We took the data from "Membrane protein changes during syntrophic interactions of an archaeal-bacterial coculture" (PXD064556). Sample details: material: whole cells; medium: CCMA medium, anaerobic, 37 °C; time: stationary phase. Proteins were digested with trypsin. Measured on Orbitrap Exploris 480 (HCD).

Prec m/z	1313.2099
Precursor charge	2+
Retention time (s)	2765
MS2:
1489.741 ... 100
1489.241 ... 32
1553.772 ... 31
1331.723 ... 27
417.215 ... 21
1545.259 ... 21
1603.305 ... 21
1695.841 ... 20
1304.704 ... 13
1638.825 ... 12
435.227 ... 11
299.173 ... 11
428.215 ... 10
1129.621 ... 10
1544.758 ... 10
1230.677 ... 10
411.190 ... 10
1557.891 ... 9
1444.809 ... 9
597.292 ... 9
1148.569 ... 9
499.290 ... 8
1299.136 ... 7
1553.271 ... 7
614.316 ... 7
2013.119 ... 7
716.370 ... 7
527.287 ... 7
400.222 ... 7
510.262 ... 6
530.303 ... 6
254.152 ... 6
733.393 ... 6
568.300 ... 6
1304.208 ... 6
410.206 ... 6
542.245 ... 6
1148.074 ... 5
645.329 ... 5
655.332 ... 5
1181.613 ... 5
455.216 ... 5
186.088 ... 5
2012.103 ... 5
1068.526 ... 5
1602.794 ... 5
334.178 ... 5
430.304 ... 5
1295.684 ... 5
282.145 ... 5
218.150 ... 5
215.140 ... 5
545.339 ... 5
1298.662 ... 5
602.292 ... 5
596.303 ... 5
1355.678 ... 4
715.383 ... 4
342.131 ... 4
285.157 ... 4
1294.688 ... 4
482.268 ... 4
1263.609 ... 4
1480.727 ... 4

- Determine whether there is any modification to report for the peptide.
  The answer is no.

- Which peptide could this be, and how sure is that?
  QGIEVSPDEILITTGSQQALDLVAK 99%

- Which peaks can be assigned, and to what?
  m/z 1331.723: y13
m/z 1304.704: precursor-NH3²⁺
m/z 299.173: b3
m/z 428.215: b4
m/z 1129.621: y11
m/z 1230.677: y12
m/z 411.190: b4-NH3
m/z 1557.891: y15
m/z 1444.809: y14
m/z 597.292: b6-NH3
m/z 499.290: a5
m/z 614.316: b6
m/z 2013.119: y19 M+1
m/z 527.287: b5
m/z 400.222: a4
m/z 510.262: b5-NH3
m/z 568.300: PDEIL internal
m/z 1304.208: precursor-H2O²⁺
m/z 410.206: b4-H2O
m/z 1181.613: b11
m/z 455.216: PDEI internal
m/z 186.088: b2
m/z 2012.103: y19
m/z 1068.526: b10
m/z 430.304: y4
m/z 1295.684: b12 M+1
m/z 282.145: b3-NH3
m/z 218.150: y2
m/z 596.303: b6-H2O
m/z 342.131: PDE internal
m/z 1294.688: b12

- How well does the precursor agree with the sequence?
  Calculated m/z 1313.2027 implies an error of +5.5 ppm.

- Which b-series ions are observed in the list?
  b2, b3, b4, b5, b6, b10, b11 and b12.

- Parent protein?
  Aminotransferase, classes I and II (DVU_2364, Q729I6, Nitratidesulfovibrio vulgaris), residues 83 to 107.

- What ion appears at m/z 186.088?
  The ion observed at m/z 186.088 is b2. It represents the first 2 residues (QG), charge 1+.